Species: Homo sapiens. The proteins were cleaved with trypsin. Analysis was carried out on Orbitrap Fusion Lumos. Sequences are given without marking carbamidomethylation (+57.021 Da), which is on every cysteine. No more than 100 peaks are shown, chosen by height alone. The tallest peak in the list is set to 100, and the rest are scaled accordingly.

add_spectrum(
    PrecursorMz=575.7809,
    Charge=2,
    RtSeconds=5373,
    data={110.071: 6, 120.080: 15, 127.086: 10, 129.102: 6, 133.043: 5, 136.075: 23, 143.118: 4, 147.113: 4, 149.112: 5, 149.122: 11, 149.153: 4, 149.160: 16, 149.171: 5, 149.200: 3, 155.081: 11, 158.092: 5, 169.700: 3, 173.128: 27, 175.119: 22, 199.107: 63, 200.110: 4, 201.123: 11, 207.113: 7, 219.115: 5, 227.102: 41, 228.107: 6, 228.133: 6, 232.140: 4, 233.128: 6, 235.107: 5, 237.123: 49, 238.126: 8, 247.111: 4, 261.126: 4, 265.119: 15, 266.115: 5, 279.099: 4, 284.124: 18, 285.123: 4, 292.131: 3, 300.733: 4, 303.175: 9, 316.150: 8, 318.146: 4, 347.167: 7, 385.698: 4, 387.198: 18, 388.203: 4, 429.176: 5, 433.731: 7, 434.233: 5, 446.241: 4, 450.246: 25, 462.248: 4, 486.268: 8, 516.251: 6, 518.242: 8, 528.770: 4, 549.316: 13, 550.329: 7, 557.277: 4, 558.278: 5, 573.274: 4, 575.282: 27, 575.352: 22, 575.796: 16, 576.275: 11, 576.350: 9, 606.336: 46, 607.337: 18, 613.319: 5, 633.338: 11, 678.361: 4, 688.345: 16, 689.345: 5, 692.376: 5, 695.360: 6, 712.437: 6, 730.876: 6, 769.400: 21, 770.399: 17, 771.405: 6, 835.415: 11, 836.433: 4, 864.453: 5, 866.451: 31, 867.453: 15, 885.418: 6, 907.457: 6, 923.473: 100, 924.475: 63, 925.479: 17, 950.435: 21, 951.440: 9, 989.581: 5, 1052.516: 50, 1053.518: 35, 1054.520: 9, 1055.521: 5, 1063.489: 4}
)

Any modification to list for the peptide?
No reportable modification.

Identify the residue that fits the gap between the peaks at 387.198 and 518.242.
Gap 131.044: methionine (M), residue mass 131.040.

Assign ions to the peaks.
175.119: y1 | 387.198: y3 | 518.242: y4 | 688.345: y6 | 835.415: y7 | 950.435: y8 | 201.123: b2 | 316.150: b3 | 158.092: y1-NH3 | 613.319: y5-H2O | 173.128: a2 | 120.080: Imm-F | 388.203: y3 M+1 | 689.345: y6 M+1 | 951.440: y8 M+1

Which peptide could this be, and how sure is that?
SLDFGIMPDR - very high

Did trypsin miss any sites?
None were missed.